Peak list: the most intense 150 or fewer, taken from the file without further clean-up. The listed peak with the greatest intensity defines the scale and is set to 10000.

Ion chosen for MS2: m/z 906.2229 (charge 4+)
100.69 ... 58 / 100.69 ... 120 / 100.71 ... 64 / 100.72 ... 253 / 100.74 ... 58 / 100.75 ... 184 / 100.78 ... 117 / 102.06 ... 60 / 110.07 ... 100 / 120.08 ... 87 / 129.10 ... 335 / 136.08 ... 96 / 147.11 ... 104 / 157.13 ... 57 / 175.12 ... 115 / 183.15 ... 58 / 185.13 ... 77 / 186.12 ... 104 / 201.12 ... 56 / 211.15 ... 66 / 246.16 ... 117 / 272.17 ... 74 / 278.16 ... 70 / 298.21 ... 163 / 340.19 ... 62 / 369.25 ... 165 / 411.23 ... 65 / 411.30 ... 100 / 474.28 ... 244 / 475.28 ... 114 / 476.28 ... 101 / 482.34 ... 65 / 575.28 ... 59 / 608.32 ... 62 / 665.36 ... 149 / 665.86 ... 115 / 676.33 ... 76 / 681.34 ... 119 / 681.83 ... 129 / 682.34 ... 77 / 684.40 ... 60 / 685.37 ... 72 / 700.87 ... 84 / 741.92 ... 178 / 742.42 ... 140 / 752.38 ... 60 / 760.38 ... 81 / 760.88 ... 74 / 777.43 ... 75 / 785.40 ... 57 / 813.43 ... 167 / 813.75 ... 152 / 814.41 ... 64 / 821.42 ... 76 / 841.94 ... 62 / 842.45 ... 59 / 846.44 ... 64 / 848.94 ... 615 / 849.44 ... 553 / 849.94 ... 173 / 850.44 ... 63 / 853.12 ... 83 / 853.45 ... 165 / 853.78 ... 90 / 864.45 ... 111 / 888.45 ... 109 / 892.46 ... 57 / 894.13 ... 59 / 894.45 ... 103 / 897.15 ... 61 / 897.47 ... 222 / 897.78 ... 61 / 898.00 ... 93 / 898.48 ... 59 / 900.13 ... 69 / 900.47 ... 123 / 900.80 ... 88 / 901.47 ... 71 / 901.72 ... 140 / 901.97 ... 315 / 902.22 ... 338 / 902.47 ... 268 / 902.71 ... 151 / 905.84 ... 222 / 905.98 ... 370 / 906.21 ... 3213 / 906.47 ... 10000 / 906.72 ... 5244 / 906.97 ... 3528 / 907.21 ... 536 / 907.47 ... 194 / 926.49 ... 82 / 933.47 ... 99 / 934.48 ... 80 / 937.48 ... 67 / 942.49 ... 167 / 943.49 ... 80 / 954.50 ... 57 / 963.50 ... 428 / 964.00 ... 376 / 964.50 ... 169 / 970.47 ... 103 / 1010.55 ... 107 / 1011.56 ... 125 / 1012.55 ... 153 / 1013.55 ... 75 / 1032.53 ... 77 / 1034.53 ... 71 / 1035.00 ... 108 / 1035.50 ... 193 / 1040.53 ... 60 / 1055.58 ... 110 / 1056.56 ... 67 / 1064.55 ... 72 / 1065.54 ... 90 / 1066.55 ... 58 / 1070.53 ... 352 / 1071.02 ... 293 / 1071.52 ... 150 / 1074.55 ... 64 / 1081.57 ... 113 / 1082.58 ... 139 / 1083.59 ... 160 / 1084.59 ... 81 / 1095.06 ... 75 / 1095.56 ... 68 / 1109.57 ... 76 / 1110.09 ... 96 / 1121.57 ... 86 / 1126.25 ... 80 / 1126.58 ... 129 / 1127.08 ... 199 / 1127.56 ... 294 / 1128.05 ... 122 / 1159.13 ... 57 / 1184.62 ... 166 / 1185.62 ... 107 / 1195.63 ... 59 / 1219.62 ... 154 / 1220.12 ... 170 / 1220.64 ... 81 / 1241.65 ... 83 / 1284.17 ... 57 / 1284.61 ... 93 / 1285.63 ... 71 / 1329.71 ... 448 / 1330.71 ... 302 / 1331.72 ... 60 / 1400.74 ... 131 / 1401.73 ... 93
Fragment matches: E immonium at 102.06; H immonium at 110.07; y1 at 175.12; y2 at 246.16; y5 at 575.28; y6 at 676.33; b6 at 684.40; b12^2 at 685.37; b13^2 at 741.92; b13^2 iso1 at 742.42; b14^2 at 777.43; b7 at 813.43; b15^2 at 841.94; b15^2 iso1 at 842.45; y8 at 846.44; y15^2 at 848.94; y15^2 iso1 at 849.44; y15^2 iso2 at 849.94; y15^2 iso3 at 850.44; y24^3 at 894.13; b23^3 at 897.15; b16-NH3^2 at 897.47; parent-H2O^4 at 901.72; parent-NH3^4 at 901.97; parent-NH3^4 iso1 at 902.22; parent-NH3^4 iso2 at 902.47; parent-NH3^4 iso3 at 902.71; parent^4 at 906.21; parent^4 iso1 at 906.47; parent^4 iso2 at 906.72; parent^4 iso3 at 906.97; y9 at 933.47; y9 iso1 at 934.48; b8 at 942.49; b8 iso1 at 943.49; b17-H2O^2 at 954.50; b17^2 at 963.50; b17^2 iso1 at 964.00; b17^2 iso2 at 964.50; y17^2 at 970.47; y10 at 1032.53; y18^2 at 1035.00; y18^2 iso1 at 1035.50; b9 at 1055.58; y19^2 at 1070.53; b19^2 at 1110.09; b30^3 at 1126.25; b30^3 iso1 at 1126.58; y20^2 at 1127.08; b10 at 1184.62; b10 iso1 at 1185.62; y22^2 at 1219.62; y22^2 iso1 at 1220.12; b11 at 1241.65
Top candidate: RLATLEEELEGKIAEQDHRLEEVSGLTAEEAR [99%]
PTMs: none
Elemental formula: C152H253N45O57
Theoretical neutral mass: 3620.8282 Da
Share of listed intensity explained: 73%
Bonds covered: 19 of 31

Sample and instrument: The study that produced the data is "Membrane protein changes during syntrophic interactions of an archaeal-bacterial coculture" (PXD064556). Organisms in this study: Nitratidesulfovibrio vulgaris str. Hildenborough and Methanococcus maripaludis S2. Sample conditions: material: whole cells; medium: CCMA medium, anaerobic, 37 °C; time: stationary phase. Proteolysis was carried out with trypsin. Instrument and fragmentation method: Orbitrap Exploris 480, HCD.